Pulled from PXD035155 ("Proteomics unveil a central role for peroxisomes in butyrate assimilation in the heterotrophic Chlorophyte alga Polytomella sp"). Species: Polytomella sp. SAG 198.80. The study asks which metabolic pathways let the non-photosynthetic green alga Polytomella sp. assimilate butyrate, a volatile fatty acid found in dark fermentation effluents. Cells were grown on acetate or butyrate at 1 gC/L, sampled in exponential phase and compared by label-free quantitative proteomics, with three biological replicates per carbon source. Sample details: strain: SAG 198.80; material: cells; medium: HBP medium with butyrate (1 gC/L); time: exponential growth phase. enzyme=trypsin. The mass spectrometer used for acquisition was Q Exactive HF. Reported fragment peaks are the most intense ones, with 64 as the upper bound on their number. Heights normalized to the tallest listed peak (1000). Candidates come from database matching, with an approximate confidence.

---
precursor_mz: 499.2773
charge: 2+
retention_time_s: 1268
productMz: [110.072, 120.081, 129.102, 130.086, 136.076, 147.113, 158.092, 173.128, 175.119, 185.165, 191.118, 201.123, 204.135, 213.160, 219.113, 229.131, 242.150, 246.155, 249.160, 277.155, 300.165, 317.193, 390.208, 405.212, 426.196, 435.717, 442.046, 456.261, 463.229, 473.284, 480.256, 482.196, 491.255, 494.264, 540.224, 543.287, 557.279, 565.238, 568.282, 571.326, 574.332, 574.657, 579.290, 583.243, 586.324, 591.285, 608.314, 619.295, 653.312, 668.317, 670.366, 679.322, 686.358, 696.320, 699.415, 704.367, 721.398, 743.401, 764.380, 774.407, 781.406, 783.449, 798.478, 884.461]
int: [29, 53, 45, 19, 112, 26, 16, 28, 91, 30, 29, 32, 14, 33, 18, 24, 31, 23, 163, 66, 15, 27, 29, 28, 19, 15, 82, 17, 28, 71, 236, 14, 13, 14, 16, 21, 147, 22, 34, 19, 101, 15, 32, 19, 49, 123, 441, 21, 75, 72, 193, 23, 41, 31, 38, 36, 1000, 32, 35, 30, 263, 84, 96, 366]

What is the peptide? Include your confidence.
LYLQYAAR (very strong)

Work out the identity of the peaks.
136.076: immonium Y, 158.092: y1-NH3, 175.119: y1, 229.131: y2-NH3, 242.150: int LQ, 246.155: y2, 249.160: a2, 277.155: b2, 300.165: y3-NH3, 317.193: y3, 405.212: int YLQ, 463.229: y4-NH3, 480.256: y4, 591.285: y5-NH3, 608.314: y5, 704.367: y6-NH3, 721.398: y6, 884.461: y7
Looks chimeric with: SEQHTLNLTNLAR, charge 3, m/z 499.60; its peaks: 473.284: y4, 482.196: b4, 574.332: y5, 583.243: b5